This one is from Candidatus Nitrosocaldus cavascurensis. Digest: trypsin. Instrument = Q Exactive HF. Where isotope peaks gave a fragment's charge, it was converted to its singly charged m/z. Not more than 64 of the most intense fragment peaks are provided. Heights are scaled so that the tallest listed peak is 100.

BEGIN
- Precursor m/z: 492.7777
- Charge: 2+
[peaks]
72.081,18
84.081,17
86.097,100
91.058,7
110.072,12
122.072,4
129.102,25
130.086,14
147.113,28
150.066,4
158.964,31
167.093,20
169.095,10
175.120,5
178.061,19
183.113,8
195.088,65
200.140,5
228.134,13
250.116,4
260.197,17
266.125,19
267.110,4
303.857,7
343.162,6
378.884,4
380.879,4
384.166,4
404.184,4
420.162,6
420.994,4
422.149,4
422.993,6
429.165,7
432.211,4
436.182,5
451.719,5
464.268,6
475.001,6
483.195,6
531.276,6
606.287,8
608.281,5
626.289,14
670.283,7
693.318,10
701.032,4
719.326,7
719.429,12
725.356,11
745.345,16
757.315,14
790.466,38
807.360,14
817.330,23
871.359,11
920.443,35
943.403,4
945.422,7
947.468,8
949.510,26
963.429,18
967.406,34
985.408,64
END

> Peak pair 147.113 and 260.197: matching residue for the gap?
The gap comes to 113.084. The residue that fits is leucine or isoleucine (L/I), residue mass 113.084.

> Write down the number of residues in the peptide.
A total of 10 residues.

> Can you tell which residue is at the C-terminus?
K = lysine.

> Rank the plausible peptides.
GHASTTAVIK
Assignment confidence: 0.99
Also possible: none in contention

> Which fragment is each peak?
147.113 (y1), 260.197 (y2), 719.429 (y7), 790.466 (y8), 464.268 (y9++), 195.088 (b2), 266.125 (b3), 626.289 (b7), 725.356 (b8), 129.102 (y1-H2O), 130.086 (y1-NH3), 608.281 (b7-H2O), 167.093 (a2), 72.081 (V immonium), 84.081 (K-NH3 immonium), 86.097 (L/I immonium), 110.072 (H immonium)

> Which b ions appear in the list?
b2, b3, b7 and b8.

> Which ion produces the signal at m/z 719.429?
For m/z 719.429, the assignment is y7: the last 7 residues (STTAVIK), charge 1+.

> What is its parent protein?
DNA polymerase (dpo, A0A2K5AS58), residues 462 to 471.

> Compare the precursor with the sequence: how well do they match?
Calculation gives m/z 492.7773, hence an error of +0.9 ppm.